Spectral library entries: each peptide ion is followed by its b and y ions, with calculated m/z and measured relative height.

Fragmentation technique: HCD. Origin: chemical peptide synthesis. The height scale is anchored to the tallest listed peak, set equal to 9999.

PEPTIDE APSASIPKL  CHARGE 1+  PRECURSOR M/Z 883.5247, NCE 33
357.250 | 9999 "y3"
414.198 | 4206 "b5"
256.129 | 3100 "b3"
327.166 | 2790 "b4"
527.282 | 2629 "b6"
260.197 | 2206 "y2"
169.097 | 962 "b2"
470.334 | 813 "y4"
628.403 | 381 "y6"
557.366 | 370 "y5"
812.488 | 238 "y8"
715.435 | 212 "y7"

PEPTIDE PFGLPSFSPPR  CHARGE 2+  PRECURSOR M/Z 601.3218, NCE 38
787.410 | 9999 "y7"
302.150 | 8925 "b3"
957.515 | 2573 "y9"
245.128 | 2472 "b2"
1104.584 | 1250 "y10"
369.224 | 1063 "y3"
690.357 | 756 "y6"
175.119 | 589 "y1"
456.257 | 541 "y4"
603.325 | 521 "y5"
415.234 | 476 "b4"
394.208 | 448 "y7 2+"
900.494 | 329 "y8"
272.172 | 154 "y2"
512.287 | 55 "b5"

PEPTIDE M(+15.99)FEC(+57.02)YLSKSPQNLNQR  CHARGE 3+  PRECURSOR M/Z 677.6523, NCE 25
868.923 | 9999 "y14 2+"
804.402 | 9374 "y13 2+"
724.386 | 5312 "y12 2+"
586.313 | 4738 "y10 2+"
642.855 | 4406 "y11 2+"
435.233 | 4187 "y7 2+"
295.111 | 3449 "b2"
424.154 | 3327 "b3"
542.797 | 2023 "y9 2+"
942.457 | 2021 "y15 2+"
644.347 | 1944 "y5"
581.749 | 1720 "b9 2+"
956.491 | 1454 "y8"
478.749 | 1289 "y8 2+"
417.220 | 1146 "y3"
1162.491 | 1081 "b9"
584.184 | 986 "b4"
530.305 | 901 "y4"
860.332 | 821 "b6"
772.406 | 787 "y6"
747.248 | 781 "b5"
694.305 | 662 "b11 2+"
538.233 | 438 "b8 2+"
751.326 | 209 "b12 2+"
175.119 | 192 "y1"
1171.618 | 180 "y10"
303.178 | 125 "y2"

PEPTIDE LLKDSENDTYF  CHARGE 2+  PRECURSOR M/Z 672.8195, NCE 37
166.086 | 9999 "y1"
329.150 | 5912 "y2"
470.297 | 2915 "b4"
227.175 | 2434 "b2"
915.442 | 1849 "b8"
686.372 | 1672 "b6"
800.415 | 1178 "b7"
1016.490 | 955 "b9"
557.329 | 892 "b5"
355.270 | 596 "b3"
458.225 | 506 "b8 2+"
508.748 | 447 "b9 2+"
400.711 | 327 "b7 2+"
1118.464 | 248 "y9"
279.168 | 98 "b5 2+"
343.690 | 74 "b6 2+"

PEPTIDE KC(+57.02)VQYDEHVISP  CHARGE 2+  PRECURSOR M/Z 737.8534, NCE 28
530.729 | 9999 "b8 2+"
580.264 | 6430 "b9 2+"
680.322 | 3296 "b11 2+"
636.806 | 2932 "b10 2+"
203.103 | 2646 "y2"
116.071 | 1832 "y1"
923.393 | 1099 "b7"
1060.452 | 967 "b8"
1159.520 | 928 "b9"
794.350 | 724 "b6"
289.133 | 458 "b2"
388.201 | 360 "b3"

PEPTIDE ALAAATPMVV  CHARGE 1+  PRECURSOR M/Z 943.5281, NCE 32
445.248 | 9999 "y4"
256.166 | 3918 "b3"
327.203 | 3525 "b4"
398.240 | 2612 "b5"
499.287 | 2478 "b6"
546.296 | 1919 "y5"
217.155 | 1908 "y2"
185.128 | 1423 "b2"
348.195 | 773 "y3"
596.340 | 437 "b7"
727.381 | 373 "b8"
826.449 | 331 "b9"

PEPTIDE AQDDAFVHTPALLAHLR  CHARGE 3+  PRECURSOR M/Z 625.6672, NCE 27
838.449 | 9999 "y15 2+"
200.103 | 3811 "b2"
890.557 | 3174 "y8"
780.936 | 1643 "y14 2+"
496.299 | 1534 "y4"
496.306 | 1534 "y9 2+"
723.422 | 1211 "y13 2+"
564.835 | 1097 "y10 2+"
609.383 | 1017 "y5"
687.904 | 1015 "y12 2+"
991.605 | 911 "y9"
445.782 | 759 "y8 2+"
1128.664 | 669 "y10"
315.130 | 629 "b3"
425.262 | 502 "y3"
722.467 | 380 "y6"
305.195 | 326 "y5 2+"
430.157 | 305 "b4"
175.119 | 254 "y1"
793.504 | 243 "y7"
493.222 | 242 "b9 2+"
248.653 | 227 "y4 2+"
985.437 | 179 "b9"
288.203 | 172 "y2"
577.267 | 172 "b11 2+"
501.194 | 161 "b5"
361.737 | 157 "y6 2+"
633.809 | 141 "b12 2+"
1266.611 | 140 "b12"
902.479 | 129 "y16 2+"
442.698 | 126 "b8 2+"
1153.527 | 124 "b11"
884.390 | 118 "b8"
690.351 | 114 "b13 2+"
648.262 | 105 "b6"
213.135 | 82 "y3 2+"
1227.732 | 78 "y11"
541.749 | 64 "b10 2+"
725.870 | 36 "b14 2+"

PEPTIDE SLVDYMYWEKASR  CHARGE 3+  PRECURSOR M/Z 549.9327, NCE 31
724.337 | 9999 "y11 2+"
201.123 | 8525 "b2"
674.803 | 8500 "y10 2+"
776.405 | 6791 "y6"
939.468 | 6010 "y7"
617.290 | 5883 "y9 2+"
590.326 | 3618 "y5"
535.758 | 3091 "y8 2+"
470.238 | 2780 "y7 2+"
1070.509 | 2335 "y8"
461.283 | 2239 "y4"
333.188 | 1487 "y3"
388.706 | 989 "y6 2+"
175.119 | 808 "y1"
262.151 | 777 "y2"
1233.572 | 581 "y9"
300.192 | 429 "b3"
415.219 | 191 "b4"
1348.599 | 160 "y10"

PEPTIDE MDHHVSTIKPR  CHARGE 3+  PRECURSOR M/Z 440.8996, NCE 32
701.430 | 9999 "y6"
272.172 | 8378 "y2"
400.267 | 7944 "y3"
469.283 | 7001 "y8 2+"
513.351 | 5395 "y4"
614.398 | 4724 "y5"
800.499 | 4575 "y7"
521.193 | 3789 "b4"
175.119 | 3093 "y1"
537.812 | 2910 "y9 2+"
384.134 | 2267 "b3"
595.325 | 2027 "y10 2+"
937.558 | 1753 "y8"
620.261 | 1734 "b5"
351.219 | 1726 "y6 2+"
400.753 | 1164 "y7 2+"
307.703 | 1095 "y5 2+"
354.150 | 965 "b6 2+"
257.179 | 887 "y4 2+"
247.075 | 699 "b2"
310.634 | 548 "b5 2+"
461.216 | 486 "b8 2+"
808.341 | 458 "b7"
261.100 | 415 "b4 2+"
707.293 | 366 "b6"
200.637 | 355 "y3 2+"
404.674 | 322 "b7 2+"

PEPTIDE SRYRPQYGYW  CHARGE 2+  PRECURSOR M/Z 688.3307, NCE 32
205.097 | 9999 "y1"
1132.521 | 5351 "y8"
586.286 | 4980 "b9 2+"
368.160 | 4692 "y2"
563.305 | 4191 "b4"
813.357 | 3776 "y6"
504.754 | 2546 "b8 2+"
244.140 | 1974 "b2"
588.245 | 1474 "y4"
644.815 | 1332 "y9 2+"
969.458 | 1286 "y7"
394.712 | 1118 "b6 2+"
476.243 | 812 "b7 2+"
788.416 | 542 "b6"
330.682 | 484 "b5 2+"